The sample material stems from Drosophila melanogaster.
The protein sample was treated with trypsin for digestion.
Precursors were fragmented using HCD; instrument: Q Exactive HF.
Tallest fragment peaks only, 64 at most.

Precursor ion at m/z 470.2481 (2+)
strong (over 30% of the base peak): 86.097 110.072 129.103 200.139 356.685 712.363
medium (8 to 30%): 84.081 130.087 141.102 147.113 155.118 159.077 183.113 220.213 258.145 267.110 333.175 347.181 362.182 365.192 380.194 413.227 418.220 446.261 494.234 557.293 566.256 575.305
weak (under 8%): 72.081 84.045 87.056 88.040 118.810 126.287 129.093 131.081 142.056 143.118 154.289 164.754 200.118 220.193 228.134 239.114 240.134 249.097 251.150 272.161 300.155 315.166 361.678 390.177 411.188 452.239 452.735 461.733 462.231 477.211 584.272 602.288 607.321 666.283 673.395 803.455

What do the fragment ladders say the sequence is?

For precursor m/z 470.2481 and charge 2+: neutral mass 938.482 Da.

The y-ion series, read from the C-terminus, with a start of 19.018 (water plus a proton):
y1 147.113: +128.095 = K
y2 333.175: +186.062 = E(+57.02)
y3 446.261: +113.086 = L/I
y4 575.305: +129.044 = E
y5 712.363: +137.058 = H
Step from the final y ion to the whole peptide (MH+): 227.13 = a gap consistent with A + R, or L/I + N, or Q + V

b series, read from the N-terminus, starting from a proton (1.007):
b2 228.134: +227.127 = a gap consistent with A + R, or L/I + N, or Q + V
b3 365.192: +137.058 = H
b4 494.234: +129.042 = E
b5 607.321: +113.087 = L/I
The gap from the last b ion to the whole peptide (MH+, less water) is 314.16, which corresponds to a gap consistent with K + W, or Q + W

What the steps support is {227.127}HELE(cam)K; they leave the rest open. Any L could be I.

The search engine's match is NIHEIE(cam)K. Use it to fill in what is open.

- NI: calculated 227.127, observed 227.127
Whole peptide: calculated 938.482 Da, measured 938.482.

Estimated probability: 90%
Fragment annotation: 147.113 y(1) | 333.175 y(2) | 446.261 y(3) | 575.305 y(4) | 712.363 y(5) | 356.685 y(5)(2+) | 413.227 y(6)(2+) | 228.134 b(2) | 365.192 b(3) | 494.234 b(4) | 607.321 b(5) | 129.103 y(1)-18 | 130.087 y(1)-17 | 315.166 y(2)-18 | 557.293 y(4)-18 | 347.181 b(3)-18 | 477.211 b(4)-17 | 87.056 a(1) | 200.139 a(2) | 461.733 precursor-17(2+) | 239.114 internal-HE-28 | 249.097 internal-HE-18 | 251.150 internal-IH | 267.110 internal-HE | 272.161 internal-IE(cam)-28 | 300.155 internal-IE(cam) | 362.182 internal-IHE-18 | 380.194 internal-IHE | 566.256 internal-HEIE(cam) | 84.045 imm(E-18) | 84.081 imm(K-17) | 86.097 imm(L/I) | 110.072 imm(H)